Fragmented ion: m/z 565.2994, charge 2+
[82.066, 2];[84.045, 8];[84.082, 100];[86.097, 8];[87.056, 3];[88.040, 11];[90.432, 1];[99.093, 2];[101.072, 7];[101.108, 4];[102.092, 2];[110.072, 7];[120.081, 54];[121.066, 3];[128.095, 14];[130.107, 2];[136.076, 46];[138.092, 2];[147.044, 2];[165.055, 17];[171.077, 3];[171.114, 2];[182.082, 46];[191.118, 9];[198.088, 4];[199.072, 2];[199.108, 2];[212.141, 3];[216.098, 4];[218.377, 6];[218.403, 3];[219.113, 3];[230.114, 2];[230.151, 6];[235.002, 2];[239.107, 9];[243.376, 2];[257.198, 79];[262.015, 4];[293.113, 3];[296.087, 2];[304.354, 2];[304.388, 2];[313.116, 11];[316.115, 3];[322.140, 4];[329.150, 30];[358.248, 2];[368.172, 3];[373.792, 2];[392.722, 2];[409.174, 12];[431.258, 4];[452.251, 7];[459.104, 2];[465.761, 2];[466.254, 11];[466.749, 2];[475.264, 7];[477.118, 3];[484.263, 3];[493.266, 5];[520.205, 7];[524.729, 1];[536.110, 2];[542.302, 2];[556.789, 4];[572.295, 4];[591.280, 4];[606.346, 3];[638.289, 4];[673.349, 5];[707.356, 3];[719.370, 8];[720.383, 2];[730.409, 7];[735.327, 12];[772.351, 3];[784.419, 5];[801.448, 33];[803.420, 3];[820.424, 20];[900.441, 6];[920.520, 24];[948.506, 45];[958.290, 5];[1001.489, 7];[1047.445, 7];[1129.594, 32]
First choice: KTKKDEAFY
Posterior probability: 0.99
Calculated monoisotopic mass: 1128.5815 Da; Bonds covered: 6 of 8; Taxon: Homo sapiens; Measured neutral mass: 1128.584 Da
Marked peaks: 84.045: immonium E-H2O, 84.082: immonium K-NH3, 88.040: immonium D, 101.108: a1, 120.081: immonium F, 136.076: immonium Y, 182.082: y1, 212.141: b2-H2O, 230.151: b2, 316.115: internal DEA, 329.150: y2, 358.248: b3, 465.761: b8-H2O^2+, 466.254: b8-NH3^2+, 556.789: precursor-NH3^2+, 730.409: b6, 772.351: y6, 784.419: b7-NH3, 801.448: b7, 900.441: y7, 920.520: a8, 948.506: b8, 1001.489: y8, 1129.594: precursor

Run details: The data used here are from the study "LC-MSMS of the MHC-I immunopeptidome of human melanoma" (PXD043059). Origin (species): Homo sapiens. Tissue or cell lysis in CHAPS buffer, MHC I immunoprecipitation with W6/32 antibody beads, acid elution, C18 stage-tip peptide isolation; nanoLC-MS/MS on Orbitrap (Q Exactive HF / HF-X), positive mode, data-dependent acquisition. Sample details: extract: MHC class I immunoprecipitated peptides. Peptides analyzed as is, no protease digest.